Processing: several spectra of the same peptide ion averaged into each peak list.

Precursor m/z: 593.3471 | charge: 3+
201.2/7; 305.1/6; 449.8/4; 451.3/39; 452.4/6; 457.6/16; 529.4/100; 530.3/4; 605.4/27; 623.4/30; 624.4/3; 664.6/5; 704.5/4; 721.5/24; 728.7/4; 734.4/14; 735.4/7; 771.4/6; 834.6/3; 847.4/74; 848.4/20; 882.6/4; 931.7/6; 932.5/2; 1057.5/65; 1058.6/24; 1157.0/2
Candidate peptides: {"[iTRAQ8plex]-QADDLPLVGNK[iTRAQ8plex]": "99%"}
Calculated mass: 1777.0195 Da
Matched intensity: 85%
Cleavages seen: 5 of 10
Stretches of unproven order: Q1-D4, V8-N10
Interpreted peaks:
451.3	y1
452.4	y1 iso1
457.6	y6-H2O 2+ or y6-NH3 2+
529.4	b7 2+
605.4	y3-NH3
704.5	y4-NH3
721.5	y4
734.4	b4
735.4	b4 iso1
834.6	y5
847.4	b5
848.4	b5 iso1
931.7	y6
932.5	y6 iso1
1057.5	b7
1058.6	b7 iso1

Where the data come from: Sample from Arabidopsis thaliana. Ions fragmented via CID. Fragment tolerance: 0.5 m/z.